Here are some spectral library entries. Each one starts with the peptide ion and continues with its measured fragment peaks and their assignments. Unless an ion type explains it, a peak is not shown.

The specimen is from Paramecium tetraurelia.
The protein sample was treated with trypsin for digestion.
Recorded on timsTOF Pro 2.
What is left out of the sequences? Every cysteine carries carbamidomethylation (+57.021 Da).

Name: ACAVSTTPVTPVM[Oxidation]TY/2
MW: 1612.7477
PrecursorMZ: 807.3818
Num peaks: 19
136.074 9 imm(Y)
182.080 18 y1
232.074 40 b2
249.090 15 int M[Oxidation]T
280.164 11 int TPV-18
283.126 24 y2
298.176 15 int TPV
303.110 84 b3
331.140 17 int CAV
344.162 60 int PVM[Oxidation]
402.178 25 b4
412.150 16 y3-18
430.165 17 y3
445.208 18 int TPVM[Oxidation]
562.286 16 y5-64
626.281 91 y5
673.296 27 b7-18
727.332 32 y6
923.451 100 y8
Match probability: 0.99